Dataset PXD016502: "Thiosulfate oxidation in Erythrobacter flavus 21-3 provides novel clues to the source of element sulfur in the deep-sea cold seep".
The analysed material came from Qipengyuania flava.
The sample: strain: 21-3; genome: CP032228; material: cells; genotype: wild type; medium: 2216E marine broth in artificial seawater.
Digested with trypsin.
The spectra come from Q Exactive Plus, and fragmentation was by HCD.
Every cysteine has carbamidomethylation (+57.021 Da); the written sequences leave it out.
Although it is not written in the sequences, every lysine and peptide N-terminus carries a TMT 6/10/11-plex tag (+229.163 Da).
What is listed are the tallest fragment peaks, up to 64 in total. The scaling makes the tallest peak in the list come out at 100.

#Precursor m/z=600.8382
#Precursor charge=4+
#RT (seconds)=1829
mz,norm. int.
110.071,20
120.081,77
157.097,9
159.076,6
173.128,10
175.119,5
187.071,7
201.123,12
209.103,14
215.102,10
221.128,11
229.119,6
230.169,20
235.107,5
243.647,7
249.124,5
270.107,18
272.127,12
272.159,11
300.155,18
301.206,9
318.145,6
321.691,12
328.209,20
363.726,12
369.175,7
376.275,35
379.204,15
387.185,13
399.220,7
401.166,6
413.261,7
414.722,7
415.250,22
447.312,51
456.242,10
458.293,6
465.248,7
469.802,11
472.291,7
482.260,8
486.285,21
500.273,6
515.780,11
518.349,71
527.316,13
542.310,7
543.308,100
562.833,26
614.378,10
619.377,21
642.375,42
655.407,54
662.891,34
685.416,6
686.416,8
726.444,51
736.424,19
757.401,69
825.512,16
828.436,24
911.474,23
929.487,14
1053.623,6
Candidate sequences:
1) ANAGVDATFSLADLVAHAAK	very high, 99%
Elemental formula: C101[13C]8H176N26[15N]2O32
Precursor error: +0.9 ppm
Share of listed intensity explained: 87%
Order not fixed by the main ion series: none
Assigned peaks:
543.308 b4+
120.081 F immonium
518.349 y3+
757.401 b6+
655.407 y4+
726.444 y5+
447.312 y2+
642.375 b5+
376.275 y1+
662.891 y11++
562.833 y9++
828.436 b7+
911.474 b8-H2O+
415.250 b2+
486.285 b3+
619.377 y10++
110.071 H immonium
230.169 cleaved tag
328.209 y4++
736.424 y12++
300.155 internal LAD
825.512 y6+
209.103 internal AH
929.487 b8+
387.185 internal VDAT
527.316 y8++
201.123 internal SL
363.726 y5++
221.128 internal TF-CO
272.159 internal SLA
469.802 y7++
614.378 a5+
215.102 internal VD
173.128 internal SL-CO
157.097 internal GV
301.206 b1+
399.220 internal ADLV
187.071 internal DA
413.261 y6++
229.119 internal DL
159.076 internal DA-CO
1053.623 y8+
458.293 a3+
249.124 internal TF
235.107 internal FS